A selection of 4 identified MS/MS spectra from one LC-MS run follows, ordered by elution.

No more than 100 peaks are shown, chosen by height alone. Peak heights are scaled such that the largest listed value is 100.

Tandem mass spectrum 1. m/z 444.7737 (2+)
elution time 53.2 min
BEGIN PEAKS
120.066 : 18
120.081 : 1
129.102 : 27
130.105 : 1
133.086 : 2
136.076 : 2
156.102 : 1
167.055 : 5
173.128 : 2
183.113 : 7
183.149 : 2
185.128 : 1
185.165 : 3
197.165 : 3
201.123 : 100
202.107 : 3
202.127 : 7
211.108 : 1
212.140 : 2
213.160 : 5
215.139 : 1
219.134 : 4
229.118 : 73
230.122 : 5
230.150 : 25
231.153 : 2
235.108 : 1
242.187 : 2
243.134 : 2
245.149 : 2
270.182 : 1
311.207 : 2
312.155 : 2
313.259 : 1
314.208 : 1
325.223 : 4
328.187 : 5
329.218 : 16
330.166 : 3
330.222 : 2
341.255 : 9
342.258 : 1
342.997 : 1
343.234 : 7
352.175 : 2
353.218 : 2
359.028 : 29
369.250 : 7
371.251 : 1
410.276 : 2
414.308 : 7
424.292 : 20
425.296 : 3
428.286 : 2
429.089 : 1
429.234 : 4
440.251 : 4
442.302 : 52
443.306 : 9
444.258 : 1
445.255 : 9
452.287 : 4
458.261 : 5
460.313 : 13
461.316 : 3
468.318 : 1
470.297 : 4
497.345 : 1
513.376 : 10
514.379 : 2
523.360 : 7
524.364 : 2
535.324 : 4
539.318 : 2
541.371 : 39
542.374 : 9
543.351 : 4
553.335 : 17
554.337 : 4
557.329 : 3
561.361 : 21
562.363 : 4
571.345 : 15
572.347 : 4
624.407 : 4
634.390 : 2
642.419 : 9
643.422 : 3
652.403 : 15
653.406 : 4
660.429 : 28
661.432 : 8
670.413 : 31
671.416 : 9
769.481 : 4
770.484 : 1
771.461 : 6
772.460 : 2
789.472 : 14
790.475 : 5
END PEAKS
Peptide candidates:
1. VEVTKLVT - 0.99
Peak annotations:
  120.07 y1
  185.17 int LV-CO
  201.12 a2
  202.13 a2 M+1
  211.11 b2-H2O
  212.14 int TK-H2O
  213.16 int LV
  219.13 y2
  229.12 b2
  230.12 b2 M+1
  230.15 int TK
  231.15 int TK M+1
  242.19 int KL
  311.21 int VTK-H2O
  312.16 int EVT-H2O
  314.21 y3-H2O
  325.22 int TKL-H2O
  328.19 b3
  329.22 int VTK
  330.17 int EVT
  330.22 int VTK M+1
  341.26 int KLV
  342.26 int KLV M+1
  343.23 int TKL
  429.23 b4
  442.30 y4-H2O
  443.31 y4-H2O M+1
  458.26 int EVTK
  460.31 y4
  461.32 y4 M+1
  539.32 b5-H2O
  543.35 y5-H2O
  557.33 b5
  561.36 y5
  562.36 y5 M+1
  642.42 y6-H2O
  643.42 y6-H2O M+1
  652.40 b6-H2O
  653.41 b6-H2O M+1
  660.43 y6
  661.43 y6 M+1
  670.41 b6
  671.42 b6 M+1
  769.48 b7
  770.48 b7 M+1
  771.46 y7-H2O
  772.46 y7-H2O M+1
  789.47 y7
  790.48 y7 M+1

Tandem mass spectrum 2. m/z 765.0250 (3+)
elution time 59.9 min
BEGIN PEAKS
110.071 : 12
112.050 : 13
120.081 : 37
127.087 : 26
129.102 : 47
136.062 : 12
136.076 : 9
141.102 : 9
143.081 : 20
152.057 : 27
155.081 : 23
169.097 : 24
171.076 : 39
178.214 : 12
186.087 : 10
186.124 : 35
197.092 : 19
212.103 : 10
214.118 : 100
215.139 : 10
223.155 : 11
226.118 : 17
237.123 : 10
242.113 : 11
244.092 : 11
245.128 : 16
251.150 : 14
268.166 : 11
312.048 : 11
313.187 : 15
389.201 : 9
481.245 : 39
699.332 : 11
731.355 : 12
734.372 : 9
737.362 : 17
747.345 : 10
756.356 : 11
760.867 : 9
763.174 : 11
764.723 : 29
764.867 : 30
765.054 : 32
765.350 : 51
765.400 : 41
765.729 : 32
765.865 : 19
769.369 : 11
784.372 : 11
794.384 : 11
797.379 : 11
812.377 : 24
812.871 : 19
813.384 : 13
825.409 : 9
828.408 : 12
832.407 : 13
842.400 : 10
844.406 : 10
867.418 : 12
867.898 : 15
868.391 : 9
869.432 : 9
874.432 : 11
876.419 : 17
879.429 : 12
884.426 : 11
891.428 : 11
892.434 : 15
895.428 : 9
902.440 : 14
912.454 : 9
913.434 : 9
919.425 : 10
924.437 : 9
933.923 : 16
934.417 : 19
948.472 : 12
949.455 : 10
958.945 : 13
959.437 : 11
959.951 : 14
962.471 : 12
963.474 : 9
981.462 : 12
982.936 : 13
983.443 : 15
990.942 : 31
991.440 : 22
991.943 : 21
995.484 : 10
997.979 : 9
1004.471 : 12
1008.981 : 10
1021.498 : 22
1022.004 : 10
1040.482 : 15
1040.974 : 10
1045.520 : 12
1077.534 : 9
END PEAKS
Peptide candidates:
1. VNVNDQTNEGIM[+15.9949]HESKPFFA - 0.99
Peak annotations:
  110.07 imm(H)
  120.08 imm(F)
  186.12 a2
  197.09 b2-NH3
  214.12 b2
  237.12 y2
  313.19 b3
  481.25 y4
  812.38 y14++
  825.41 y7
  844.41 y15-CH4SO++
  867.90 y15-NH3++
  868.39 y15-NH3++ M+1
  876.42 y15++
  933.92 y16++
  934.42 y16++ M+1
  958.95 y17-CH4SO++
  962.47 y8
  963.47 y8 M+1
  990.94 y17++
  991.44 y17++ M+1
  991.94 y17++ M+2
  1040.48 y18++

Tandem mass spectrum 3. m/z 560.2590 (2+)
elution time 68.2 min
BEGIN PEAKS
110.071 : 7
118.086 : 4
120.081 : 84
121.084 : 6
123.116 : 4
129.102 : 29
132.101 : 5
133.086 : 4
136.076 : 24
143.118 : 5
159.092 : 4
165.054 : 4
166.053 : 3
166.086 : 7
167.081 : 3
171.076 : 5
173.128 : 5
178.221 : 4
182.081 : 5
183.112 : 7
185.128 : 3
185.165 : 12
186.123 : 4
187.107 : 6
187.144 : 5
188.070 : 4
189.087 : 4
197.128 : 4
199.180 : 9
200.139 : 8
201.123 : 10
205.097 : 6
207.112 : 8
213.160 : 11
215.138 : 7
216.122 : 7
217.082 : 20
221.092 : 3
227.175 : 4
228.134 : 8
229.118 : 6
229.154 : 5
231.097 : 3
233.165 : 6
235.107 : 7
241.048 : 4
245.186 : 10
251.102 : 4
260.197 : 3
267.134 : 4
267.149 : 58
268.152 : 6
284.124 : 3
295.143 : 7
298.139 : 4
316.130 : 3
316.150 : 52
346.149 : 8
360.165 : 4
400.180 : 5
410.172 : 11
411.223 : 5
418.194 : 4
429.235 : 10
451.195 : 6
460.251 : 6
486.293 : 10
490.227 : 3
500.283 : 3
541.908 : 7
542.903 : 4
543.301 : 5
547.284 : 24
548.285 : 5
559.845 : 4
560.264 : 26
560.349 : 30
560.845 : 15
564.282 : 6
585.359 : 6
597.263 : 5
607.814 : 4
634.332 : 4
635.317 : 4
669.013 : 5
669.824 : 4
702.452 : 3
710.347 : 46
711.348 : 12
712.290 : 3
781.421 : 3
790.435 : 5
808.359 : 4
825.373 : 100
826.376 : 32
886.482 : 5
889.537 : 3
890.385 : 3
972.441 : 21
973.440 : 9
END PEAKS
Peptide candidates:
1. FFDYSGRDL - 0.99
Peak annotations:
  120.08 imm(F)
  121.08 imm(F) M+1
  132.10 y1
  136.08 imm(Y)
  229.12 y2-H2O
  251.10 int YS
  267.15 a2
  268.15 a2 M+1
  295.14 b2
  410.17 b3
  460.25 y4
  547.28 y5
  548.29 y5 M+1
  710.35 y6
  711.35 y6 M+1
  825.37 y7
  826.38 y7 M+1
  972.44 y8
  973.44 y8 M+1

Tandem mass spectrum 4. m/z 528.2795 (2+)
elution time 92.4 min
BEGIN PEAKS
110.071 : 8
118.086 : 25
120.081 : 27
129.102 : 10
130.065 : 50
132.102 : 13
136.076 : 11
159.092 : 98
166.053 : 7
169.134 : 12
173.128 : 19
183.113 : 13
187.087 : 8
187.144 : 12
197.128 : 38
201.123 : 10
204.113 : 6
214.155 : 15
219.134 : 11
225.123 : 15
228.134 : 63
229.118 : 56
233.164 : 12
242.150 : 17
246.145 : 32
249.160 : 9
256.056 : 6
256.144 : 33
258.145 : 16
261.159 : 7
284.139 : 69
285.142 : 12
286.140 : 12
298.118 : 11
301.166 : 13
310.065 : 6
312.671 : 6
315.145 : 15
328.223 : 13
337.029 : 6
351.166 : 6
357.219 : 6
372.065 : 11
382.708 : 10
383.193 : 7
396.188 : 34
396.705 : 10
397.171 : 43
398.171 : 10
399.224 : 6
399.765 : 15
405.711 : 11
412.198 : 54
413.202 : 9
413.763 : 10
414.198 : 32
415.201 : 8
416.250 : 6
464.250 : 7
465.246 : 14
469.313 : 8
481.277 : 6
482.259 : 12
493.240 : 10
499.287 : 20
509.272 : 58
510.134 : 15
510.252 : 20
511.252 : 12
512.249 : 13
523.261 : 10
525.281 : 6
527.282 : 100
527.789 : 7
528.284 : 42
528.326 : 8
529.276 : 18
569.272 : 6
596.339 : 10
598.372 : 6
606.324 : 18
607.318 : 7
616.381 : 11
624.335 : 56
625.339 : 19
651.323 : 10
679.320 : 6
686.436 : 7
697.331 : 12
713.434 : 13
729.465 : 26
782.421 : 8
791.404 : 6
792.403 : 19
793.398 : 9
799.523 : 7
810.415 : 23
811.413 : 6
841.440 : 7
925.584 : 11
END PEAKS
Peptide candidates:
1. QLGDLPWQV - 0.99
Peak annotations:
  118.09 y1
  159.09 imm(W)
  214.16 a2
  225.12 b2-NH3
  228.13 y2-H2O
  229.12 y2-NH3
  242.15 b2
  246.15 y2
  286.14 int LGD
  383.19 int GDLP
  396.19 b4-H2O
  397.17 b4-NH3
  398.17 b4-NH3 M+1
  399.22 int LGDL
  412.20 int PWQ
  413.20 int PWQ M+1
  414.20 b4
  415.20 b4 M+1
  509.27 b5-H2O
  510.25 b5-NH3
  511.25 b5-NH3 M+1
  512.25 y4-NH3
  525.28 int LPWQ
  596.34 a6
  606.32 b6-H2O
  624.34 b6
  625.34 b6 M+1
  782.42 a7
  792.40 b7-H2O
  810.42 b7
  811.41 b7 M+1

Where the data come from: The sample is from Homo sapiens. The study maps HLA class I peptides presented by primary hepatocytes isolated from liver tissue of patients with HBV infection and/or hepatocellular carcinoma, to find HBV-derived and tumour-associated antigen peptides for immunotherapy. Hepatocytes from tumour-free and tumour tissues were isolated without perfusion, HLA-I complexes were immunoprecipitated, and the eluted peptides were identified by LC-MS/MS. The sample: extract: HLA-I bound peptides (immunoprecipitation). Enzyme: none (no digestion step). Note that the data were acquired on Orbitrap Fusion Lumos with HCD fragmentation.